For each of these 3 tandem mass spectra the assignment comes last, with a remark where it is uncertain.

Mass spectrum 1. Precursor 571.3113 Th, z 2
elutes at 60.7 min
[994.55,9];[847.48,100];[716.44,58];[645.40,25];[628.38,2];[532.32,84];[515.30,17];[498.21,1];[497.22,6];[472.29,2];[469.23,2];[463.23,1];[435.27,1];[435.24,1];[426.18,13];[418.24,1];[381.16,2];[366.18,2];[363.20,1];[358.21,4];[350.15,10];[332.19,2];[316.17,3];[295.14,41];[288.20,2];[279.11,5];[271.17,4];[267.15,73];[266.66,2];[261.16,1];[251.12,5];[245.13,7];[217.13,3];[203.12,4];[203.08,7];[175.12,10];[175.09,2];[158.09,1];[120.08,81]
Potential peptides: {"FFMAIPFIR": "almost certain"}
Bond coverage: 8 of 8; From protein: m7GpppN-mRNA hydrolase (DCP2, Q8IU60); Location: 225-233; Order not fixed by the main ion series: none
Annotated peaks:
mz,ion
120.08,imm. F
158.09,y1-NH3
175.09,MA-CO internal
175.12,y1
203.08,MA internal
217.13,PF-CO internal
245.13,PF internal
251.12,FM-CO internal
261.16,FI internal
266.66,y4++
267.15,a2
271.17,y2-NH3
279.11,FM internal
288.20,y2
295.14,b2
316.17,MAI internal
350.15,FMA internal
358.21,IPF internal
418.24,y3-NH3
426.18,b3
435.27,y3
463.23,FMAI internal
469.23,a4
497.22,b4
515.30,y4-NH3
532.32,y4
628.38,y5-NH3
645.40,y5
716.44,y6
847.48,y7
994.55,y8

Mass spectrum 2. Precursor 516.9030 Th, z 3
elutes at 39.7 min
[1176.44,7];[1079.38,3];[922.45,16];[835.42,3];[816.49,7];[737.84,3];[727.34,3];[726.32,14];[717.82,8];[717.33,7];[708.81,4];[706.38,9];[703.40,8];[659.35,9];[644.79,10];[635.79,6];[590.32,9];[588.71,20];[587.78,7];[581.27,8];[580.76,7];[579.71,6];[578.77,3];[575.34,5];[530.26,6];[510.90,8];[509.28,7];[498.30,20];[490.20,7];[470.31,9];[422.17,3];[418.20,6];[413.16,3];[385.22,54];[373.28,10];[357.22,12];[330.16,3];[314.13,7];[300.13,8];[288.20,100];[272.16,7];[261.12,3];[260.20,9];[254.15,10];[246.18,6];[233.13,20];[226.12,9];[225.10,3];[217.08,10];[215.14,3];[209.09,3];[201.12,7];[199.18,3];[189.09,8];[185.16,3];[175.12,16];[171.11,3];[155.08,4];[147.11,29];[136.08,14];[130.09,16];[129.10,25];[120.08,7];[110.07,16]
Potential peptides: {"PYNN[Deamidated]HSEMSDLLK": "more likely than not", "PYN[Deamidated]NHSEMSDLLK": "less likely"}
These differ only in where the modification sits.
From protein: m7GpppN-mRNA hydrolase (DCP2, Q8IU60); Location: 300-312
Annotated peaks (top candidate):
mz,ion
110.07,imm. H
129.10,y1-H2O
130.09,y1-NH3
136.08,imm. Y
147.11,y1
233.13,a2
260.20,y2
261.12,b2
314.13,b5++
373.28,y3
413.16,b7-H2O++
422.17,b7++
490.20,b4
510.90,precursor-H2O+++
530.26,y9++
575.34,y5
578.77,y10-H2O++
579.71,b10-H2O++
587.78,y10++
588.71,b10++
635.79,y11-H2O++
644.79,y11++
706.38,y6
717.33,y12-H2O++
717.82,y12-NH3++
726.32,y12++
835.42,y7
922.45,y8
1176.44,b10

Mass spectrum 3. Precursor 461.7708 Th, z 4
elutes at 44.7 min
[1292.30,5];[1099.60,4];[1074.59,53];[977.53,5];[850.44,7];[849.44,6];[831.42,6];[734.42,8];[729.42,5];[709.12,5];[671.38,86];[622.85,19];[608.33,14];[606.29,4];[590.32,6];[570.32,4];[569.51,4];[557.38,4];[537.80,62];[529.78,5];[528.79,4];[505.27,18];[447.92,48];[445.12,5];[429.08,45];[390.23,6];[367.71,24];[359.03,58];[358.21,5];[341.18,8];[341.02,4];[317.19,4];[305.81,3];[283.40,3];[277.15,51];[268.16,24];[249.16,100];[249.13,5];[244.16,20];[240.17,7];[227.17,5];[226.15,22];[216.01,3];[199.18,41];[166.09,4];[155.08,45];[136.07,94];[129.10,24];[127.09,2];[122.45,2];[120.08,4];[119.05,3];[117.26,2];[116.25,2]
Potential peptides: {"LYIIPGIPKDTKFNPK": "almost certain"}
Bond coverage: 12 of 15; From protein: m7GpppN-mRNA hydrolase (DCP2, Q8IU60); Location: 174-189; Order not fixed by the main ion series: L1-Y2, G6-I7, P15-K16
Annotated peaks:
mz,ion
120.08,imm. F
127.09,PG-CO internal
129.10,y1-H2O
136.07,imm. Y
155.08,PG internal
199.18,II-CO internal
226.15,y2-H2O
227.17,II internal
244.16,y2
249.16,a2
268.16,IPG internal
277.15,b2
317.19,y5++
341.18,y3-NH3
358.21,y3
367.71,y6++
390.23,b3
447.92,y12+++
505.27,y4
528.79,y9-H2O++
537.80,y9++
608.33,PGIPKD internal
622.85,y11++
671.38,y12++
734.42,y6
831.42,y7-H2O
849.44,y7
977.53,y8
1074.59,y9

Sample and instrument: Origin (species): Homo sapiens. Cleavage enzyme: trypsin. Spectra were acquired by HCD fragmentation.